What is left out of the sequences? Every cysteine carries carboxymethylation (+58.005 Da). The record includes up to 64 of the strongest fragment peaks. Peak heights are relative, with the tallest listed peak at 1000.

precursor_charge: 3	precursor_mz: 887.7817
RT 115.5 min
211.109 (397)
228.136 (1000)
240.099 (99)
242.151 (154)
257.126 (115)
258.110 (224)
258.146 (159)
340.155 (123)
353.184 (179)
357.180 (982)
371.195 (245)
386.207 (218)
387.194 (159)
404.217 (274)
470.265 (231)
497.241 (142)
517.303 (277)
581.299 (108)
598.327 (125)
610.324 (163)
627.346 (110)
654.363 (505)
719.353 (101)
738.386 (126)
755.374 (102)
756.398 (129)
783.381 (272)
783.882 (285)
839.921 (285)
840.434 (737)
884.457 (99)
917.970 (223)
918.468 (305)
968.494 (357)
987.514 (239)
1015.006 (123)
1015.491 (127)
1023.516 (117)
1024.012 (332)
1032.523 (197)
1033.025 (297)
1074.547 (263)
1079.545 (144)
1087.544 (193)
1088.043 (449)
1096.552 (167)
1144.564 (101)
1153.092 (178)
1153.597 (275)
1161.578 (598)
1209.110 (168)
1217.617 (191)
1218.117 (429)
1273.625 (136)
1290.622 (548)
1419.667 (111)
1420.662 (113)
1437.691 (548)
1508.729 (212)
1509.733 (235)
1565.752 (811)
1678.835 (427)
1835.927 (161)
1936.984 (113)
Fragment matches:
mz,ion
404.217,y3 +QEK
517.303,y4 +I
654.363,y5 +H
987.514,y7 +FW
1074.547,y8 +S
1161.578,y9 +S
581.299,y9²⁺
1290.622,y10 +E
1437.691,y11 +F
719.353,y11²⁺
1508.729,y12 +A
1565.752,y13 +G
783.381,y13²⁺
1678.835,y14 +L
839.921,y14²⁺
917.970,y16²⁺ +GV
968.494,y17²⁺ +T
1032.523,y18²⁺ +Q
1096.552,y19²⁺ +Q
1153.092,y20²⁺ +L
1217.617,y21²⁺ +E
228.136,b2 +VQ
357.180,b3 +E
470.265,b4 +L
598.327,b5 +Q
884.457,b8 +QTG
258.146,y2-H2O
386.207,y3-H2O
387.194,y3-NH3
1420.662,y11-NH3
1023.516,y18-H2O²⁺
1024.012,y18-NH3²⁺
1087.544,y19-H2O²⁺
1088.043,y19-NH3²⁺
1209.110,y21-NH3²⁺
211.109,b2-NH3
340.155,b3-NH3
240.099,int QE-H2O
242.151,int LQ
257.126,int QQ
258.110,int QE
353.184,int QEL-H2O
371.195,int QEL
783.882,y13²⁺ 13C
918.468,y16²⁺ 13C
1033.025,y18²⁺ 13C
1153.597,y20²⁺ 13C
1218.117,y21²⁺ 13C
1509.733,y12 13C
Sequence: VQELQQTGVLGAFESSFWHIQEK
Match confidence: firm, 99%
Formula: C121H181N31O37
Explained intensity: 85%
Backbone bonds with an ion: 18 of 22
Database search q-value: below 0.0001
Observed mass: 2660.323 Da

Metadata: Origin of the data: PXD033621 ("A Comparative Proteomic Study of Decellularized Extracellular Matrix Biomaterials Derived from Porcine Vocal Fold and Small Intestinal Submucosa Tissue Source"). The biological material was derived from Sus scrofa. Sample details: material: vocal fold; treatment: decellularized. The proteins had been digested by trypsin. Data acquired on Orbitrap Fusion.